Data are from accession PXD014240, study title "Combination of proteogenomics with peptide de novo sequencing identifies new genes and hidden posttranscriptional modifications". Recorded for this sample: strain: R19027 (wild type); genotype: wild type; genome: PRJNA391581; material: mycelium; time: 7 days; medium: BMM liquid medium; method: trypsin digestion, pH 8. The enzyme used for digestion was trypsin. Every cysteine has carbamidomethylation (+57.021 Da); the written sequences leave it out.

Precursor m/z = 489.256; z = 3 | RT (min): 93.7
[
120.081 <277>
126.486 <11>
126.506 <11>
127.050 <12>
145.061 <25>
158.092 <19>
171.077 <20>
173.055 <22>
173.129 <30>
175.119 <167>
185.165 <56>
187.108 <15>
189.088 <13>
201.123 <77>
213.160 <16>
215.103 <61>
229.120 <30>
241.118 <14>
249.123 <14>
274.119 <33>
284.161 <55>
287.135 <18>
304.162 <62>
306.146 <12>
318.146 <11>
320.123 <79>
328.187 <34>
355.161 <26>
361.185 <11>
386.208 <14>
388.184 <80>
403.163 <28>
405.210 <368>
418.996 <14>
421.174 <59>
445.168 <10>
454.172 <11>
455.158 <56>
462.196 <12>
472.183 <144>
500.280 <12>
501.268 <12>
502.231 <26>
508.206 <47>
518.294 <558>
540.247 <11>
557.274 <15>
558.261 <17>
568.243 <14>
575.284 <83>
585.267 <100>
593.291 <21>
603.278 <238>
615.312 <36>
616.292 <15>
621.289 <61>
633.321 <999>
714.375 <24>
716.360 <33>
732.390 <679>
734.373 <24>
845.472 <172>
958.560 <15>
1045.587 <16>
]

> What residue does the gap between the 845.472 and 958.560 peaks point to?
Gap of 113.088 observed, consistent with residue mass 113.084 for leucine or isoleucine (L/I).

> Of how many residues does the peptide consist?
13 residues long.

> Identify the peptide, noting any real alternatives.
DGFTSIIVDITER (99%)

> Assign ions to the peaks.
175.119 y1 | 304.162 y2 | 405.210 y3 | 518.294 y4 | 633.321 y5 | 732.390 y6 | 845.472 y7 | 958.560 y8 | 1045.587 y9 | 173.055 b2 | 320.123 b3 | 421.174 b4 | 508.206 b5 | 621.289 b6 | 734.373 b7 | 158.092 y1-NH3 | 287.135 y2-NH3 | 388.184 y3-NH3 | 500.280 y4-H2O | 501.268 y4-NH3 | 615.312 y5-H2O | 616.292 y5-NH3 | 714.375 y6-H2O | 403.163 b4-H2O | 603.278 b6-H2O | 716.360 b7-H2O | 145.061 a2 | 593.291 a6 | 171.077 TS-H2O internal | 173.129 SI-CO internal | 185.165 IV-CO internal | 187.108 VD-CO internal | 189.088 TS internal | 201.123 SI internal | 213.160 IV internal | 215.103 VD internal | 229.120 DI internal | 249.123 FT internal | 306.146 GFT internal | 328.187 IVD internal | 120.081 imm(F)

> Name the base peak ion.
m/z 633.321, ion y5, the last 5 residues (DITER), charge 1+.

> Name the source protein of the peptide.
Ran guanine nucleotide release factor (SMACR_05916, A0A8S8ZTW3), residues 42 to 54.

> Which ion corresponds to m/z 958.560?
Peak m/z 958.560 -> y8: the last 8 residues (IIVDITER), charge 1+.